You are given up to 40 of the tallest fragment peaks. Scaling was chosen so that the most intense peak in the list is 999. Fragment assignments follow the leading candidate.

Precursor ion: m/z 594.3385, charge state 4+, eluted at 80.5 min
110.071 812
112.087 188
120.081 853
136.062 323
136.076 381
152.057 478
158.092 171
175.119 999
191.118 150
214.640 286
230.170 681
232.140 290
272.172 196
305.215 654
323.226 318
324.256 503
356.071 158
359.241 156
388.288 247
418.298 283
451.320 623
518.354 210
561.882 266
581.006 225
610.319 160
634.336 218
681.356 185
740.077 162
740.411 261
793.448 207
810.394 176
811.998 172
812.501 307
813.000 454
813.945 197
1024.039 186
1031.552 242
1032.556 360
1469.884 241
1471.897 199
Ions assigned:
- y1+ +R, 175.119
- y10+, 1469.884
- y12+++ +DR, 581.006
- b3+ +(tmtpro)-VDD, 634.336
- y1-NH3+, 158.092
- internal-K(tmtpro)HEI, 812.501
- imm(H), 110.071
- imm(R-NH3), 112.087
- whole tag, 305.215
Peptide call: (tmtpro)-VDDDRK(tmtpro)HEIEAAIVR - 0.60
Measured neutral mass: 2373.325 Da

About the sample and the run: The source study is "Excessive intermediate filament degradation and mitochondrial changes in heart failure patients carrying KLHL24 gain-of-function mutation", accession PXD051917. The sample was taken from Homo sapiens. Protease for the digest: trypsin. Fragmentation was carried out by HCD, with Orbitrap Exploris 480 as the instrument.